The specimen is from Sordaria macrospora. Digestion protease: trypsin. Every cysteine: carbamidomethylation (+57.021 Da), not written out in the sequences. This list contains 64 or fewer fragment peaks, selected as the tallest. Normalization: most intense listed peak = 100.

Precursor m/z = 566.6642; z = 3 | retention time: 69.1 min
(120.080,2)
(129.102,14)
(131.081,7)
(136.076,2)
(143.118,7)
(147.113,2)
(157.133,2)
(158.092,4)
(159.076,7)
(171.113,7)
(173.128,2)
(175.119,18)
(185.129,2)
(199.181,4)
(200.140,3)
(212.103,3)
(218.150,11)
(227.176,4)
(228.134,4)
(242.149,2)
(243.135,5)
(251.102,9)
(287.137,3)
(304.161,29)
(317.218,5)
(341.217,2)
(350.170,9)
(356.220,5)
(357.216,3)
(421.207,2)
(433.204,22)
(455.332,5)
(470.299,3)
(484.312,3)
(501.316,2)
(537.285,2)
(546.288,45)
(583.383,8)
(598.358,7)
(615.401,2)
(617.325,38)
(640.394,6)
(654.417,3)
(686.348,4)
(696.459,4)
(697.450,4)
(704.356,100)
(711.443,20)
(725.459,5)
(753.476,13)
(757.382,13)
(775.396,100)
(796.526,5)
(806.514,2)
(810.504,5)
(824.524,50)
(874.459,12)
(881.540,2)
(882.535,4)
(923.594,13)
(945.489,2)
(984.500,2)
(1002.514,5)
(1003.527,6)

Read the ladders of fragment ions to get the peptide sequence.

The precursor is at m/z 566.6642, its charge is 3+, and its neutral mass is 1696.971 Da.

y ions in order from the C-terminus, measured from water plus a proton (19.018):
y1 175.119: +156.101 = R
y2 304.161: +129.042 = E
y3 433.204: +129.043 = E
y4 546.288: +113.084 = L/I
y5 617.325: +71.037 = A
y6 704.356: +87.031 = S
y7 775.396: +71.040 = A
y8 874.459: +99.063 = V
y9 945.489: +71.030 = A
y10 1002.514: +57.025 = G
From the end of the y ladder to the whole peptide (MH+): 695.46 = an unread stretch

b series, read from the N-terminus, starting from a proton (1.007):
b(n) 357.216: +356.209 = an unread stretch
b(n) 470.299: +113.083 = L/I
b(n) 583.383: +113.084 = L/I
b(n) 696.459: +113.076 = L/I
b(n) 753.476: +57.017 = G
b(n) 824.524: +71.048 = A
b(n) 923.594: +99.070 = V

Combined: (356.209 Da)LLLGAVASALEER. These steps give only the mass of each gap. Mass does not tell L from I, so L stands for either.

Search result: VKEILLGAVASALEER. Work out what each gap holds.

356.209 = VKE (calculated 356.206)
Its calculated mass is 1696.972 Da, and the precursor gives 1696.971.

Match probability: 98%
Peaks accounted for:
131.081	internal-AS-CO
143.118	internal-LG-CO
157.133	internal-AL-CO
158.092	y1-NH3
159.076	internal-AS
171.113	internal-LG
175.119	y1
185.129	internal-AL
199.181	internal-IL-CO
227.176	internal-IL
228.134	internal-GAV
242.149	internal-LGA
243.135	internal-EI
287.137	y2-NH3
304.161	y2
341.217	internal-LGAV
356.220	internal-EIL
357.216	b3
433.204	y3
470.299	b4
484.312	internal-KEIL
546.288	y4
583.383	b5
617.325	y5
686.348	y6-H2O
696.459	b6
704.356	y6
753.476	b7
757.382	y7-H2O
775.396	y7
796.526	a8
806.514	b8-H2O
824.524	b8
874.459	y8
923.594	b9
945.489	y9
984.500	y10-H2O
1002.514	y10